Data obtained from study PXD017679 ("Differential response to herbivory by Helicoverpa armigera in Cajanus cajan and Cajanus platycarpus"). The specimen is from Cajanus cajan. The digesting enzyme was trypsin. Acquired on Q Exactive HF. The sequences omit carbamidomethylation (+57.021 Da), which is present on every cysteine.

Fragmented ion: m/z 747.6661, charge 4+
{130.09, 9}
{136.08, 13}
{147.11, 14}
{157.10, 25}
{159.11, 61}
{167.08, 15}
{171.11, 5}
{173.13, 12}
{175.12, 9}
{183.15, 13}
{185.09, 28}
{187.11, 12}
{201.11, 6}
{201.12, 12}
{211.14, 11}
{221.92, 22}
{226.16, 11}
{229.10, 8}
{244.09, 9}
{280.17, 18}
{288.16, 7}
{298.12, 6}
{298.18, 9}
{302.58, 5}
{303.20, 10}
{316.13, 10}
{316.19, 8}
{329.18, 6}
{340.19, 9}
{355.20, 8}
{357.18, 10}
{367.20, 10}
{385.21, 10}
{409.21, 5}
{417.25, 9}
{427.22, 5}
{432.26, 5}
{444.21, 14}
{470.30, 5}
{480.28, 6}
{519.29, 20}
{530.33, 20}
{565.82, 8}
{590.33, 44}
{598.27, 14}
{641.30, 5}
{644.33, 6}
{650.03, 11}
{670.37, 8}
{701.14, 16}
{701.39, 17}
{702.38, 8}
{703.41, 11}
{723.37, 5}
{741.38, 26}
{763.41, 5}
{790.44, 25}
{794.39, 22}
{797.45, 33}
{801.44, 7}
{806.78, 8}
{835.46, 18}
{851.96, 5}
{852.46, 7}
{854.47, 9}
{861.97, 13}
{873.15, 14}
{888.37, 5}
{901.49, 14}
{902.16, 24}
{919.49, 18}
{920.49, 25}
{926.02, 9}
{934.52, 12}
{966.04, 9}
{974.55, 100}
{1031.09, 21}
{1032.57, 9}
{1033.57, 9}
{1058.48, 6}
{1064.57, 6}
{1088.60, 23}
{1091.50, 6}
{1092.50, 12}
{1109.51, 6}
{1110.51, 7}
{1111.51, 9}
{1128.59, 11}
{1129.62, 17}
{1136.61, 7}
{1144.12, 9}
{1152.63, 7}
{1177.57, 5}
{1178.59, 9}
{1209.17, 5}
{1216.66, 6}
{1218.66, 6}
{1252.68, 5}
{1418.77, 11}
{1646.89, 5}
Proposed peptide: SVPSLSLQDIPKEPIRVPTEVGDINGVK, 99%
PTMs: none
Precursor error: +0.5 ppm
Bonds covered: 19 of 27
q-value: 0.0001
Protein: Peptidase M16C associated domain-containing protein (KK1_033364, A0A151RRD0)
Position in protein: 632-659
Taxon: Cajanus cajan
Residues the ladder does not order: S1-V2, P14-V17, P18-E20, G22-D23, G26-V27
Annotated peaks:
y1-NH3: 130.09
y1: 147.11
a2: 159.11
b2: 187.11
int(PSL-H2O): 280.17
int(SLS): 288.16
int(PSL): 298.18
y3: 303.20
int(SLQ): 329.18
int(EPI): 340.19
int(PKE): 355.20
int(LQD): 357.18
int(PSLS): 385.21
y4: 417.25
int(VPTE): 427.22
int(SLQD): 444.21
y5: 530.33
y18+++: 650.03
y26++++: 701.14
y26++++ 13C: 701.39
y7: 702.38
y15++: 797.45
y8: 801.44
y23+++: 835.46
y16++: 861.97
y24+++: 873.15
y25+++: 902.16
y17++: 926.02
y26+++: 934.52
y18-NH3++: 966.04
y18++: 974.55
y19++: 1031.09
y20++: 1088.60
y11: 1128.59
y21-NH3++: 1144.12
y21++: 1152.63
y22++: 1209.17
y23++: 1252.68